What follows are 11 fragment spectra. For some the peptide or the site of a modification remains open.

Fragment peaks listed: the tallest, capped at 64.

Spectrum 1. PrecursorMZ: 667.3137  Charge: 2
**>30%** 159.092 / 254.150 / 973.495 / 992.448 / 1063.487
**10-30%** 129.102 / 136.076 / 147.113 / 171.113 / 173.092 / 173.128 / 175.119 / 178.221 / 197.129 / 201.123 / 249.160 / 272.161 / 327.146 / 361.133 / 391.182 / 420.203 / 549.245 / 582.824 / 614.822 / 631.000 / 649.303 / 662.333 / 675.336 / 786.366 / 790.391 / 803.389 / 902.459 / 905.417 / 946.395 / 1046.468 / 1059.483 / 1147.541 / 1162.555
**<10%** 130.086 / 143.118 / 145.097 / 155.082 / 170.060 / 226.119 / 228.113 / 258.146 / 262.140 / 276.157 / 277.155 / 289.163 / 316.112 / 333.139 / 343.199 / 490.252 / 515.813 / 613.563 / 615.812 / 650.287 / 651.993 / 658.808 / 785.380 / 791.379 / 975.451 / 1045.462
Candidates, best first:
- WC(+71.04)AVQGQVDEK (good, 90%)
Precursor mass error: -0.3 ppm
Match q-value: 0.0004
Order not fixed by the main ion series: G6-Q7
Peaks accounted for: {"129.102": "y1-H2O", "130.086": "y1-NH3", "147.113": "y1", "159.092": "Imm-W", "258.146": "y2-H2O", "276.157": "y2", "333.139": "a2", "361.133": "b2", "391.182": "y3", "490.252": "y4", "675.336": "y6", "785.380": "y7-H2O", "786.366": "y7-NH3", "803.389": "y7", "902.459": "y8", "973.495": "y9", "1147.541": "y10"}

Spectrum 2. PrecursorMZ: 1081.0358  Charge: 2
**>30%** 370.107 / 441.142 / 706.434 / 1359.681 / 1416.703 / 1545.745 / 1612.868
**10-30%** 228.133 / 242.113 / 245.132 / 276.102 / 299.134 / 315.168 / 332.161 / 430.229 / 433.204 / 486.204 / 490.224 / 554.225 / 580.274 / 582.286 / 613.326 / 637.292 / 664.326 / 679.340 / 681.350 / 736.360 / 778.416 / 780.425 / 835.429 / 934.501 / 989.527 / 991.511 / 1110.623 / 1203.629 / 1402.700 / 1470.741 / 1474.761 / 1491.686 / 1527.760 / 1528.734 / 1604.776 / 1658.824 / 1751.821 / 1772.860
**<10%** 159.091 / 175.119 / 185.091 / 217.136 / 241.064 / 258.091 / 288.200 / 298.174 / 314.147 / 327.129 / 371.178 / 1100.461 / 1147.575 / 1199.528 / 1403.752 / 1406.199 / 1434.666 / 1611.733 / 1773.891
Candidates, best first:
- GMSLNLEPDNVGVVVFGND(+57.02)K (fair, 70%)
Peaks accounted for: {"258.091": "b3-H2O", "276.102": "b3", "327.129": "int(PDN)", "332.161": "int(MSL)", "371.178": "b4-H2O", "433.204": "y3", "486.204": "b5-NH3", "490.224": "y4", "582.286": "int(PDNVGV)", "637.292": "y5", "736.360": "y6", "835.429": "y7", "934.501": "y8", "991.511": "y9", "1416.703": "y13", "1527.760": "y14-H2O", "1528.734": "y14-NH3", "1545.745": "y14", "1658.824": "y15", "1772.860": "y16"}

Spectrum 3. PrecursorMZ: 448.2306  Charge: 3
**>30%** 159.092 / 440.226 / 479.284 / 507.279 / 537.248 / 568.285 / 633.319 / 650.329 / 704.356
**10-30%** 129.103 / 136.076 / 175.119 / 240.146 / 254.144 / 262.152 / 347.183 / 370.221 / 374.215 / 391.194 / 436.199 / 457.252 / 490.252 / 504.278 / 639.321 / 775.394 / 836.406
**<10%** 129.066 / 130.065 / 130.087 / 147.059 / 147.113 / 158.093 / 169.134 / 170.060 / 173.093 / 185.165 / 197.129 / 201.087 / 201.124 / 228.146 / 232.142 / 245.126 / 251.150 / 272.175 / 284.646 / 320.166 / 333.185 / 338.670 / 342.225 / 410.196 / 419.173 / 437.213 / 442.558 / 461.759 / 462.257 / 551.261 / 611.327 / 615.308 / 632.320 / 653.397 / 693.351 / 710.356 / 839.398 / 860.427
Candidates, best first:
- RVNHWLTC(+71.04)SR (fair, 75%)
Peaks accounted for: {"158.093": "y1-NH3", "159.092": "Imm-W", "175.119": "y1", "245.126": "y2-NH3", "254.144": "b4^2", "262.152": "y2", "338.670": "b5-NH3^2", "342.225": "a3", "347.183": "b5^2", "370.221": "b3", "410.196": "y6-NH3^2", "419.173": "y3-NH3", "436.199": "y3", "442.558": "parent-NH3^3", "479.284": "a4", "490.252": "b4-NH3", "507.279": "b4", "537.248": "y4", "632.320": "y5-H2O", "650.329": "y5", "836.406": "y6"}

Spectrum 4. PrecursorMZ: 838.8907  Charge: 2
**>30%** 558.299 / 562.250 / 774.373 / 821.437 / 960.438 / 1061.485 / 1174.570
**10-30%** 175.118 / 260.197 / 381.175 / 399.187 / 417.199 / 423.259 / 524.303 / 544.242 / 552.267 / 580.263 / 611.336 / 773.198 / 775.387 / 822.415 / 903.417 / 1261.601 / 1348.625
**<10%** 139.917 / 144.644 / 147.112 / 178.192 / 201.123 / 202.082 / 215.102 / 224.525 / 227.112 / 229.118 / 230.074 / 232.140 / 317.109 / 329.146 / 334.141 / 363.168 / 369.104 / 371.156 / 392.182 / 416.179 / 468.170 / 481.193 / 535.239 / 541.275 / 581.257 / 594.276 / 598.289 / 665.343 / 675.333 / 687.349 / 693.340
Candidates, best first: no peptide assigned

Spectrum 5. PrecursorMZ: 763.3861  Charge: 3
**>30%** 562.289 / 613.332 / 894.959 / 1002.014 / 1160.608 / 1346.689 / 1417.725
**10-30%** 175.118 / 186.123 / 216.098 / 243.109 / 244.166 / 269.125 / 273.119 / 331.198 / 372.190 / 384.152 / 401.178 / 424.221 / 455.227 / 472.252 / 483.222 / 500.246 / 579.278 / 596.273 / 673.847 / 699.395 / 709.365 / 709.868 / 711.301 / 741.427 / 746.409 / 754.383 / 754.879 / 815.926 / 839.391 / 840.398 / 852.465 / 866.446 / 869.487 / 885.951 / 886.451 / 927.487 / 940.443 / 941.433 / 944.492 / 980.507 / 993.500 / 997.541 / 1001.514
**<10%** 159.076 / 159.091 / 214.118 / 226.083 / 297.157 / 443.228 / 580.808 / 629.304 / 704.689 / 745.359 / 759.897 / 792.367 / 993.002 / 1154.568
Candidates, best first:
- ASQD(-18.01)VSTTVAWYQQKPGQSPK (fair, 75%)
Peaks accounted for: {"159.076": "b2", "159.091": "Imm-W", "216.098": "int(SQ)", "226.083": "int(QD(-18.01))", "244.166": "y2", "269.125": "b3-H2O", "273.119": "int(GQS)", "331.198": "y3", "384.152": "b4", "455.227": "a5", "483.222": "b5", "580.808": "y10^2", "613.332": "y6", "673.847": "y11^2", "709.365": "y12^2", "709.868": "y12^2 iso1", "741.427": "y7", "852.465": "y8-NH3", "869.487": "y8", "894.959": "y16-NH3^2", "944.492": "y17-NH3^2", "993.002": "y18-NH3^2", "993.500": "y18-NH3^2 iso1", "997.541": "y9", "1001.514": "y18^2", "1002.014": "y18^2 iso1", "1160.608": "y10", "1346.689": "y11", "1417.725": "y12"}

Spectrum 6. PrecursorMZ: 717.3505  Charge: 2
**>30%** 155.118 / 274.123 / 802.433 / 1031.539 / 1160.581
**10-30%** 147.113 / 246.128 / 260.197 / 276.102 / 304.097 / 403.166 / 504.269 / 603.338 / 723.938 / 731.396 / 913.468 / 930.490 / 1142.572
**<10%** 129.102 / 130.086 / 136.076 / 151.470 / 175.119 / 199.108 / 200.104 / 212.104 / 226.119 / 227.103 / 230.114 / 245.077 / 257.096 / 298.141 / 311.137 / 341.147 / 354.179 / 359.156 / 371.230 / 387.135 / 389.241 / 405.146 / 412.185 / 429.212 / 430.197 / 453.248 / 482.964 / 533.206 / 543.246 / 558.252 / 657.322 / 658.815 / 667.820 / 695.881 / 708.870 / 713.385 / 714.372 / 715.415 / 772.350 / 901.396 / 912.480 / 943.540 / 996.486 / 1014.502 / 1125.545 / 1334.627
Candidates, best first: no confident match

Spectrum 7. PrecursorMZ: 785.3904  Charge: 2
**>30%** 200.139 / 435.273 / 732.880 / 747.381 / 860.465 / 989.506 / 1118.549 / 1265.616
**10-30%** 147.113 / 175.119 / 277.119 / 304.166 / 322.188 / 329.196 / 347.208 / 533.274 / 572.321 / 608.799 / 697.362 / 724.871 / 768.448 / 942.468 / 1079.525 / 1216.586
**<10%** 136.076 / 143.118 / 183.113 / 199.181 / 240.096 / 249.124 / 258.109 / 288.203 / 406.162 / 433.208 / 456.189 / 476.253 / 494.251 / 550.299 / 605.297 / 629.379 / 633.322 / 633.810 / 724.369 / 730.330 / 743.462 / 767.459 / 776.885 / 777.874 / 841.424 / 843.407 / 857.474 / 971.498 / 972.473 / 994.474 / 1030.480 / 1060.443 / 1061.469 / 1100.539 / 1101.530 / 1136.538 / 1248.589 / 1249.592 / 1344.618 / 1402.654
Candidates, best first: no confident match

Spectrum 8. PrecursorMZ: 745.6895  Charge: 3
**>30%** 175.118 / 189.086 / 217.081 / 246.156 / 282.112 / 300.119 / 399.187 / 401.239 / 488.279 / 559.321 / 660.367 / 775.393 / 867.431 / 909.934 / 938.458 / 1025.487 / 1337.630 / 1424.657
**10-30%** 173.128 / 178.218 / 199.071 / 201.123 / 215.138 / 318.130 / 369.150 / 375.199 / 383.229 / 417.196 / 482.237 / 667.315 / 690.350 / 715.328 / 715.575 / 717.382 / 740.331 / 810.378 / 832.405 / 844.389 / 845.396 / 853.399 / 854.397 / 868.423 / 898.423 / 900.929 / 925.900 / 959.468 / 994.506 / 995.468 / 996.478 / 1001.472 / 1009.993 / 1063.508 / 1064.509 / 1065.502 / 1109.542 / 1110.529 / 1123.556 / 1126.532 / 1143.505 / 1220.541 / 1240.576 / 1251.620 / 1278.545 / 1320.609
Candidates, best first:
- DTTVISH(+57.02)SPNTSYDTALEAR (fair, 70%)
Peaks accounted for: {"173.128": "int(TV-CO)", "175.118": "y1", "189.086": "a2", "199.071": "b2-H2O", "201.123": "int(TV)", "217.081": "b2", "246.156": "y2", "300.119": "b3-H2O", "318.130": "b3", "369.150": "int(SH(+57.02)S)", "375.199": "y3", "399.187": "b4-H2O", "401.239": "int(TVIS)", "417.196": "b4", "482.237": "int(ISH(+57.02)S)", "488.279": "y4", "559.321": "y5", "660.367": "y6", "775.393": "y7", "844.389": "y15-H2O^2", "853.399": "y15^2", "898.423": "b8", "900.929": "y16-H2O^2", "909.934": "y16^2", "938.458": "y8", "959.468": "y17^2", "995.468": "b9", "1001.472": "y18-NH3^2", "1009.993": "y18^2", "1025.487": "y9", "1126.532": "y10", "1240.576": "y11", "1320.609": "y12-NH3", "1337.630": "y12", "1424.657": "y13"}

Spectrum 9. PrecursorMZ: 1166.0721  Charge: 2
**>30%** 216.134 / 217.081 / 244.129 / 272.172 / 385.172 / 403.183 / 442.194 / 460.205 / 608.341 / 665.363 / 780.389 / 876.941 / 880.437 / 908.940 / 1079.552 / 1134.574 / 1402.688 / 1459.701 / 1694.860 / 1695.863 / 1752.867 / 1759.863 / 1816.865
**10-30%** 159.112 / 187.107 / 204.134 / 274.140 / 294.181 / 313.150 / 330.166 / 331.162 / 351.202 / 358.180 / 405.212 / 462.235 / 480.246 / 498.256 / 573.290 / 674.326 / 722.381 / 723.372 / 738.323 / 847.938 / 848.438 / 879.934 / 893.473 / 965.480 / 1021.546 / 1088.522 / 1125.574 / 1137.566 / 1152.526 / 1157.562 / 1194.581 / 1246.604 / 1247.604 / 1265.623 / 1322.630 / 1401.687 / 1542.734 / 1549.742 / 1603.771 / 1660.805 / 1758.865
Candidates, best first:
- (+57.02)-SVSELPIM(+15.99)HQDWLNGKEFK (fair, 65%)
Peaks accounted for: {"216.134": "a2", "244.129": "b2", "294.181": "y2", "313.150": "b3-H2O", "330.166": "int(SEL)", "331.162": "b3", "358.180": "int(PIM(+15.99))", "405.212": "y3-H2O", "442.194": "b4-H2O", "460.205": "b4", "462.235": "int(GKEF)", "573.290": "b5", "608.341": "y5", "722.381": "y6", "738.323": "int(PIM(+15.99)HQD)", "847.938": "y14-CH4SO^2", "848.438": "y14-CH4SO^2 iso1", "879.934": "y14^2", "1021.546": "y8", "1157.562": "parent-NH3^2", "1246.604": "y10-H2O", "1247.604": "y10-NH3", "1401.687": "y11", "1402.688": "y11 iso1", "1694.860": "y14-CH4SO", "1695.863": "y14-CH4SO iso1", "1758.865": "y14", "1759.863": "y14 iso1"}

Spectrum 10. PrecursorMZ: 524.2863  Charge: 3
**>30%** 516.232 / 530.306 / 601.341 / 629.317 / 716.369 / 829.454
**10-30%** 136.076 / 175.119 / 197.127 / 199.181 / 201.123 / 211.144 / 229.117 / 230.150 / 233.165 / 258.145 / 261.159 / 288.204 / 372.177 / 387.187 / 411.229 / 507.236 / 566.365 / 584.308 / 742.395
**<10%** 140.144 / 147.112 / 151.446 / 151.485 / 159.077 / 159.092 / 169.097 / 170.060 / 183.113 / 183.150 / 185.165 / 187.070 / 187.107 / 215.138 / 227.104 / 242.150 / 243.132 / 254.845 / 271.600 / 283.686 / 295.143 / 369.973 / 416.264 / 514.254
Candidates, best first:
- (+57.02)-SLEELLLDANQLR (tentative, 60%)
- SLE(+57.02)ELLLDANQLR (speculative, 15%)
Same sequence; the site is what is uncertain.
Peaks accounted for, taking the likeliest candidate: {"159.077": "int(DA-CO)", "175.119": "y1", "187.070": "int(DA)", "201.123": "int(LD-CO)", "215.138": "int(LE-CO)", "229.117": "int(LD)", "230.150": "a2", "242.150": "int(QL)", "243.132": "int(LE)", "258.145": "b2", "288.204": "y2", "372.177": "int(LEE)", "387.187": "b3", "416.264": "y3", "516.232": "b4", "530.306": "y4", "584.308": "y5-NH3", "601.341": "y5", "629.317": "b5", "716.369": "y6", "742.395": "b6", "829.454": "y7"}

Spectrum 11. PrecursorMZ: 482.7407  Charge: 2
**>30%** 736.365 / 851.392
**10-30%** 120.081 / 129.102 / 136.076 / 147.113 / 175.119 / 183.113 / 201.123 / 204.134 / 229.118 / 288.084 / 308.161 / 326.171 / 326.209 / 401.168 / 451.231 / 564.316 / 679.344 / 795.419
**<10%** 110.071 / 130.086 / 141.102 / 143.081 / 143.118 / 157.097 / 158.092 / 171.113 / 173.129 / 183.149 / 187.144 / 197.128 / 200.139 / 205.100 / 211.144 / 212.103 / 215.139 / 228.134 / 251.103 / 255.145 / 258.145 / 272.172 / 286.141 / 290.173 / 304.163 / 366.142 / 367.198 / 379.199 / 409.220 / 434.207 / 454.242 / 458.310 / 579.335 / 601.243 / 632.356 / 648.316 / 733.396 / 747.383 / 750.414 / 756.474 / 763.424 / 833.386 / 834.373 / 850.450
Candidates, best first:
- IDD(+57.02)IFER (tentative, 45%)
- ID(+57.02)DIFER (speculative, 25%)
Same sequence; the site is what is uncertain.
Peaks accounted for, taking the likeliest candidate: {"120.081": "Imm-F", "158.092": "y1-NH3", "175.119": "y1", "201.123": "a2", "229.118": "b2", "258.145": "int(D(+57.02)I-CO)", "286.141": "int(D(+57.02)I)", "288.084": "int(DD(+57.02))", "304.163": "y2", "401.168": "b3", "434.207": "y3-NH3", "451.231": "y3", "564.316": "y4", "736.365": "y5", "833.386": "y6-H2O", "834.373": "y6-NH3", "851.392": "y6"}

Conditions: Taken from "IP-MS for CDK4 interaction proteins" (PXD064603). The material is from Homo sapiens. Conditions of this sample: strain: HEK-293T; material: cells; genotype: Flag-CDK4 overexpression; treatment: anti-Flag immunoprecipitation; time: 48 h after transfection; extract: Flag M2-agarose pull-down, SDS-PAGE. Protein cleavage by trypsin. Data were collected with HCD fragmentation on Orbitrap Fusion Lumos.